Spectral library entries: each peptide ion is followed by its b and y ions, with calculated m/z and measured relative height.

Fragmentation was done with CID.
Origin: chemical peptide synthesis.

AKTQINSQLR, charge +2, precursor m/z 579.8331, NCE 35
1. 175.119 = 29 "y1"
2. 200.139 = 219 "b2"
3. 288.203 = 44 "y2"
4. 301.187 = 44 "b3"
5. 309.172 = 3 "y5(2+)"
6. 365.714 = 1 "y6(2+)"
7. 372.206 = 1 "b7(2+)"
8. 416.262 = 53 "y3"
9. 429.246 = 17 "b4"
10. 436.235 = 5 "b8(2+)"
11. 480.267 = 55 "y8(2+)"
12. 492.777 = 7 "b9(2+)"
13. 503.294 = 133 "y4"
14. 542.330 = 87 "b5"
15. 544.315 = 137 "y9(2+)"
16. 617.337 = 392 "y5"
17. 656.373 = 89 "b6"
18. 730.421 = 318 "y6"
19. 743.405 = 10 "b7"
20. 858.479 = 372 "y7"
21. 871.463 = 18 "b8"
22. 959.527 = 1000 "y8"
23. 984.547 = 51 "b9"
24. 1087.622 = 3 "y9"

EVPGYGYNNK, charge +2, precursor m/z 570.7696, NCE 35
1. 229.118 = 22 "b2"
2. 261.156 = 2 "y2"
3. 298.145 = 1 "y5(2+)"
4. 326.171 = 1 "b3"
5. 375.199 = 7 "y3"
6. 379.677 = 1 "y6(2+)"
7. 383.193 = 1 "b4"
8. 408.188 = 1 "y7(2+)"
9. 456.714 = 1000 "y8(2+)"
10. 506.248 = 1 "y9(2+)"
11. 538.262 = 6 "y4"
12. 546.256 = 10 "b5"
13. 595.283 = 52 "y5"
14. 603.277 = 1 "b6"
15. 758.347 = 6 "y6"
16. 766.341 = 3 "b7"
17. 815.368 = 8 "y7"
18. 880.384 = 1 "b8"
19. 912.421 = 150 "y8"
20. 994.427 = 1 "b9"
21. 1011.489 = 1 "y9"

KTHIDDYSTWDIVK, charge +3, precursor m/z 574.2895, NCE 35
1. 184.108 = 12 "b3(2+)"
2. 230.150 = 44 "b2"
3. 246.181 = 106 "y2"
4. 298.164 = 151 "b5(2+)"
5. 355.677 = 632 "b6(2+)"
6. 359.265 = 193 "y3"
7. 367.209 = 104 "b3"
8. 381.213 = 324 "y6(2+)"
9. 424.729 = 141 "y7(2+)"
10. 437.209 = 1000 "b7(2+)"
11. 474.292 = 380 "y4"
12. 480.725 = 646 "b8(2+)"
13. 506.261 = 160 "y8(2+)"
14. 531.249 = 547 "b9(2+)"
15. 563.774 = 281 "y9(2+)"
16. 595.320 = 88 "b5"
17. 624.288 = 119 "b10(2+)"
18. 660.372 = 899 "y5"
19. 677.830 = 71 "y11(2+)"
20. 681.802 = 431 "b11(2+)"
21. 710.347 = 184 "b6"
22. 738.344 = 416 "b12(2+)"
23. 746.359 = 160 "y12(2+)"
24. 761.419 = 994 "y6"
25. 787.878 = 353 "b13(2+)"
26. 796.883 = 159 "y13(2+)"
27. 848.451 = 770 "y7"
28. 873.410 = 354 "b7"
29. 960.442 = 120 "b8"
30. 1011.515 = 185 "y8"
31. 1061.490 = 17 "b9"
32. 1126.542 = 63 "y9"
33. 1241.568 = 21 "y10"
34. 1362.596 = 12 "b11"
35. 1475.680 = 3 "b12"

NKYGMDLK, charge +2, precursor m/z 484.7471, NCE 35
1. 147.113 = 42 "y1"
2. 243.145 = 147 "b2"
3. 253.636 = 2 "y4(2+)"
4. 260.197 = 713 "y2"
5. 282.147 = 2 "y5(2+)"
6. 297.639 = 2 "b5(2+)"
7. 355.152 = 5 "b6(2+)"
8. 363.678 = 3 "y6(2+)"
9. 375.224 = 20 "y3"
10. 406.208 = 133 "b3"
11. 427.726 = 111 "y7(2+)"
12. 463.230 = 53 "b4"
13. 506.264 = 17 "y4"
14. 563.286 = 254 "y5"
15. 594.270 = 26 "b5"
16. 709.297 = 1000 "b6"
17. 726.349 = 867 "y6"
18. 822.381 = 105 "b7"
19. 854.444 = 7 "y7"

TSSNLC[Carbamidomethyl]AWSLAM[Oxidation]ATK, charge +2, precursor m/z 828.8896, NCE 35
1. 248.160 = 19 "y2"
2. 276.119 = 2 "b3"
3. 319.198 = 61 "y3"
4. 369.197 = 3 "y7(2+)"
5. 390.162 = 25 "b4"
6. 462.236 = 2 "y8(2+)"
7. 466.233 = 203 "y4"
8. 503.246 = 197 "b5"
9. 537.270 = 361 "y5"
10. 577.770 = 7 "y10(2+)"
11. 634.312 = 18 "y11(2+)"
12. 650.354 = 225 "y6"
13. 663.277 = 93 "b6"
14. 691.334 = 39 "y12(2+)"
15. 734.314 = 315 "b7"
16. 734.850 = 315 "y13(2+)"
17. 737.386 = 1000 "y7"
18. 778.366 = 28 "y14(2+)"
19. 920.393 = 263 "b8"
20. 923.466 = 699 "y8"
21. 994.503 = 522 "y9"
22. 1007.425 = 75 "b9"
23. 1120.509 = 111 "b10"
24. 1154.533 = 943 "y10"
25. 1191.546 = 94 "b11"
26. 1267.617 = 133 "y11"
27. 1338.582 = 90 "b12"
28. 1381.660 = 44 "y12"
29. 1409.619 = 51 "b13"
30. 1468.692 = 19 "y13"
31. 1510.667 = 102 "b14"

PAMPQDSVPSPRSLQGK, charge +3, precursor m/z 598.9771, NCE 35
1. 169.097 = 8 "b2"
2. 204.134 = 2 "y2"
3. 300.138 = 63 "b3"
4. 332.193 = 1 "y3"
5. 393.235 = 3 "y7(2+)"
6. 397.190 = 5 "b4"
7. 436.751 = 2 "y8(2+)"
8. 445.277 = 2 "y4"
9. 485.277 = 67 "y9(2+)"
10. 525.249 = 10 "b5"
11. 532.309 = 4 "y5"
12. 534.812 = 12 "y10(2+)"
13. 578.328 = 86 "y11(2+)"
14. 632.311 = 1 "b12(2+)"
15. 635.841 = 29 "y12(2+)"
16. 640.276 = 32 "b6"
17. 675.827 = 5 "b13(2+)"
18. 688.410 = 3 "y6"
19. 699.870 = 27 "y13(2+)"
20. 727.308 = 10 "b7"
21. 732.369 = 4 "b14(2+)"
22. 748.397 = 1000 "y14(2+)"
23. 785.463 = 11 "y7"
24. 796.398 = 6 "b15(2+)"
25. 813.917 = 250 "y15(2+)"
26. 824.909 = 7 "b16(2+)"
27. 826.376 = 16 "b8"
28. 849.436 = 83 "y16(2+)"
29. 872.495 = 3 "y8"
30. 969.548 = 70 "y9"
31. 1010.461 = 1 "b10"
32. 1068.616 = 3 "y10"
33. 1155.648 = 10 "y11"
34. 1270.675 = 3 "y12"
35. 1350.647 = 1 "b13"
36. 1398.734 = 1 "y13"
37. 1495.786 = 1 "y14"

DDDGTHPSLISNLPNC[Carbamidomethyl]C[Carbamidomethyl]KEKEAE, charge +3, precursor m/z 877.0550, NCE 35
1. 303.142 = 3 "y5(2+)"
2. 321.112 = 2 "b6(2+)"
3. 346.088 = 17 "b3"
4. 348.140 = 10 "y3"
5. 367.190 = 13 "y6(2+)"
6. 403.110 = 8 "b4"
7. 413.154 = 12 "b8(2+)"
8. 447.205 = 8 "y7(2+)"
9. 476.235 = 78 "y4"
10. 504.157 = 40 "b5"
11. 526.238 = 33 "b10(2+)"
12. 527.221 = 30 "y8(2+)"
13. 584.242 = 25 "y9(2+)"
14. 605.278 = 65 "y5"
15. 626.776 = 66 "b12(2+)"
16. 632.768 = 438 "y10(2+)"
17. 641.216 = 274 "b6"
18. 683.318 = 189 "b13(2+)"
19. 689.310 = 120 "y11(2+)"
20. 733.373 = 37 "y6"
21. 738.269 = 54 "b7"
22. 746.332 = 91 "y12(2+)"
23. 788.866 = 29 "b15(2+)"
24. 789.848 = 206 "y13(2+)"
25. 825.301 = 44 "b8"
26. 846.390 = 138 "y14(2+)"
27. 868.881 = 172 "b16(2+)"
28. 893.403 = 27 "y7"
29. 938.385 = 102 "b9"
30. 946.448 = 87 "y16(2+)"
31. 948.896 = 12 "b17(2+)"
32. 994.974 = 1000 "y17(2+)"
33. 1051.469 = 160 "b10"
34. 1053.434 = 74 "y8"
35. 1077.465 = 87 "b19(2+)"
36. 1138.501 = 109 "b11"
37. 1141.512 = 134 "b20(2+)"
38. 1142.538 = 150 "y20(2+)"
39. 1167.477 = 52 "y9"
40. 1200.052 = 26 "y21(2+)"
41. 1206.034 = 11 "b21(2+)"
42. 1252.544 = 181 "b12"
43. 1257.565 = 22 "y22(2+)"
44. 1264.530 = 349 "y10"
45. 1365.628 = 220 "b13"
46. 1377.614 = 9 "y11"
47. 1462.681 = 2 "b14"
48. 1491.657 = 7 "y12"
49. 1576.724 = 6 "b15"
50. 1578.689 = 9 "y13"
51. 1736.754 = 1 "b16"
52. 1891.889 = 1 "y16"
53. 1896.785 = 1 "b17"

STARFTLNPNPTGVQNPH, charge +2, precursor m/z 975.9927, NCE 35
1. 367.172 = 44 "y3"
2. 416.225 = 39 "b4"
3. 482.236 = 2 "y9(2+)"
4. 495.231 = 64 "y4"
5. 551.786 = 5 "b10(2+)"
6. 563.294 = 39 "b5"
7. 594.299 = 30 "y5"
8. 600.312 = 3 "b11(2+)"
9. 644.326 = 5 "y12(2+)"
10. 651.321 = 151 "y6"
11. 664.341 = 71 "b6"
12. 679.347 = 12 "b13(2+)"
13. 728.881 = 19 "b14(2+)"
14. 752.369 = 54 "y7"
15. 768.384 = 8 "y14(2+)"
16. 777.425 = 302 "b7"
17. 792.910 = 45 "b15(2+)"
18. 846.434 = 79 "y15(2+)"
19. 849.421 = 597 "y8"
20. 881.953 = 125 "y16(2+)"
21. 891.468 = 1000 "b8"
22. 898.458 = 121 "b17(2+)"
23. 932.477 = 19 "y17(2+)"
24. 963.464 = 22 "y9"
25. 988.521 = 57 "b9"
26. 1060.517 = 740 "y10"
27. 1102.564 = 678 "b10"
28. 1174.560 = 285 "y11"
29. 1199.617 = 64 "b11"
30. 1287.644 = 62 "y12"
31. 1300.664 = 174 "b12"
32. 1357.686 = 61 "b13"
33. 1388.692 = 32 "y13"
34. 1456.754 = 268 "b14"
35. 1535.760 = 31 "y14"
36. 1584.813 = 255 "b15"
37. 1698.856 = 530 "b16"
38. 1762.898 = 2 "y16"
39. 1795.909 = 4 "b17"